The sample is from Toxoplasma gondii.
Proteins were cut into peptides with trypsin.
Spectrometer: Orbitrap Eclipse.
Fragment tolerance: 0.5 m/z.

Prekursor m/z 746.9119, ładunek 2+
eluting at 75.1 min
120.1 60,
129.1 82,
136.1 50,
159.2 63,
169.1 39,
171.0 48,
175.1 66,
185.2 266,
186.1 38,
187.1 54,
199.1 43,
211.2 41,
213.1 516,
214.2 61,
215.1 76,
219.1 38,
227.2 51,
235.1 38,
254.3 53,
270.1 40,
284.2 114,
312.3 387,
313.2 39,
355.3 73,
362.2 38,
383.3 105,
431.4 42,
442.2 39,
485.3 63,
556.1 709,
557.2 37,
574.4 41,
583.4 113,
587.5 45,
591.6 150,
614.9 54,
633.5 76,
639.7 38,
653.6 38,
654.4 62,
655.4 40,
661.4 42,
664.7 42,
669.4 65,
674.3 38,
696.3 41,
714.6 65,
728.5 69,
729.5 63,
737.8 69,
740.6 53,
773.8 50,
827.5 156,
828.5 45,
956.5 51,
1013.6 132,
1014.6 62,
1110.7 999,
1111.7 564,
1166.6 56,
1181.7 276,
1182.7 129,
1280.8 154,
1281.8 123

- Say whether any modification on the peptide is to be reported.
  No, there is none to report.

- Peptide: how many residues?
  14 residues long.

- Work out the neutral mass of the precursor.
  With 1.00728 as the proton mass, (m/z − 1.00728) × 2 = 1491.809 Da.

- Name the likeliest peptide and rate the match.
  VIVAPGESALAFYR - 99%

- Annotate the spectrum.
  175.1 y1 | 485.3 y3 | 669.4 y5 | 740.6 y6 | 827.5 y7 | 956.5 y8 | 1013.6 y9 | 1110.7 y10 | 1181.7 y11 | 591.6 y11^2+ | 1280.8 y12 | 213.1 b2 | 312.3 b3 | 383.3 b4 | 185.2 a2 | 284.2 a3 | 355.3 a4 | 556.1 y10^2+ or y4 | 120.1 imm. F | 136.1 imm. Y | 828.5 y7 isotope | 1014.6 y9 isotope | 1111.7 y10 isotope | 1182.7 y11 isotope | 1281.8 y12 isotope

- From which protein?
  Cytochrome c oxidase assembly protein COX11 protein, putative (TGME49_202800, S8F980), residues 402 to 415.

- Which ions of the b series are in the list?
  b2, b3 and b4.

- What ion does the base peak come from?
  For m/z 1110.7, the assignment is y10: the last 10 residues (PGESALAFYR), charge 1+.

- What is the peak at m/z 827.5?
  m/z: 827.5 | Ion: y7 | Description: the last 7 residues (SALAFYR), charge 1+